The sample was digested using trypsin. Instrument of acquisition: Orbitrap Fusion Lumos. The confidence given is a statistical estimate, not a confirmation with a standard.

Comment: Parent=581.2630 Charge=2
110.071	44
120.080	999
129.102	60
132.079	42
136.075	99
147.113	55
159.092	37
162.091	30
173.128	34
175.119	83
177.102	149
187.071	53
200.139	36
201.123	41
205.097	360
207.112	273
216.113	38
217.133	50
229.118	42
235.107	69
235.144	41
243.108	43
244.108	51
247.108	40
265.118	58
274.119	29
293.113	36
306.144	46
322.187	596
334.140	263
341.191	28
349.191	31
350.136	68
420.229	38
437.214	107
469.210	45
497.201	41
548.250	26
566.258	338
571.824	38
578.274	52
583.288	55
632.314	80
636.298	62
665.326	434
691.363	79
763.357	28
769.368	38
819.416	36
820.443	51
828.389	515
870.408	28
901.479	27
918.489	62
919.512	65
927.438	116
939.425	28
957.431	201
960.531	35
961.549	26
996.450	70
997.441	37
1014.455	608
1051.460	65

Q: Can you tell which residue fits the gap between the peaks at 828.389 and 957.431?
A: It works out to 129.042, which fits glutamate (E) (residue mass 129.043).

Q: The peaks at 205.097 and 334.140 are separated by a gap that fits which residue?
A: The step is 129.043; glutamate (E) has residue mass 129.043 and matches it.

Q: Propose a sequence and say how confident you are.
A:
* FGEYVEDFR (99%)

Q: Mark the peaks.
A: 120.080 (imm F), 136.075 (imm Y), 175.119 (y_1), 177.102 (a_2), 187.071 (int. GE), 201.123 (int. VE-CO), 205.097 (b_2), 229.118 (int. VE), 265.118 (int. EY-CO), 293.113 (int. EY), 306.144 (a_3), 322.187 (y_2), 334.140 (b_3), 350.136 (int. GEY), 437.214 (y_3), 469.210 (a_4), 497.201 (b_4), 548.250 (y_4-H2O), 566.258 (y_4), 665.326 (y_5), 828.389 (y_6), 939.425 (y_7-H2O), 957.431 (y_7), 996.450 (y_8-H2O), 1014.455 (y_8)